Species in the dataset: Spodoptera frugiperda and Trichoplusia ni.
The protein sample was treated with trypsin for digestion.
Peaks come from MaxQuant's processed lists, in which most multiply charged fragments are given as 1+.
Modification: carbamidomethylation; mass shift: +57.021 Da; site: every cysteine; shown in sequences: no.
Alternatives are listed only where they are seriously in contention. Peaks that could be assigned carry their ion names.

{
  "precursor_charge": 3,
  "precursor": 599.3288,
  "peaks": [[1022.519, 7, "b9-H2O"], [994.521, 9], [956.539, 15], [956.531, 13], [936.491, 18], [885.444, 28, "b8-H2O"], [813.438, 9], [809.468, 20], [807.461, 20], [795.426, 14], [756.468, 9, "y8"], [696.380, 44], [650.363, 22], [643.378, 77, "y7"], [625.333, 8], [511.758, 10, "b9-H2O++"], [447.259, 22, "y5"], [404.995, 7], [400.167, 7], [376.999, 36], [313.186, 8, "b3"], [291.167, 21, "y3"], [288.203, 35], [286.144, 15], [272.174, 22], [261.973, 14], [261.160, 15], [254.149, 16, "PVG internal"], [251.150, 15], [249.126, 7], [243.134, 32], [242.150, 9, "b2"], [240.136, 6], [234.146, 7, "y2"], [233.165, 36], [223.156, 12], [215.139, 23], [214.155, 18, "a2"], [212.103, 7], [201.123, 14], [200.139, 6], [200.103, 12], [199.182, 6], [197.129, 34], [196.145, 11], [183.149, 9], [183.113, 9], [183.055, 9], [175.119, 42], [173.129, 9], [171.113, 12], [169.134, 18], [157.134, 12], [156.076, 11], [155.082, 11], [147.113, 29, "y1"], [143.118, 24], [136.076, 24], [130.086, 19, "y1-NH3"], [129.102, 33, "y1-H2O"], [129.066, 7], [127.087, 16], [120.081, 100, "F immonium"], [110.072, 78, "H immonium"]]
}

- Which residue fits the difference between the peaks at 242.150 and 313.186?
  The residue matching the gap of 71.036 is alanine (A), residue mass 71.037.

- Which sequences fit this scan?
  QLAQSLFDHIPVGVGSK (0.99)

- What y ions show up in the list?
  y1, y2, y3, y5, y7 and y8.

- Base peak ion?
  m/z 120.081 = F immonium; the immonium ion of phenylalanine.

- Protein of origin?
  RNA-splicing ligase RtcB homolog (LOC118266935, A0A9R0D110, Spodoptera frugiperda), residues 143 to 159; the same sequence is also encoded elsewhere (other genes: 2).

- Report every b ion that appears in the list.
  b2 and b3.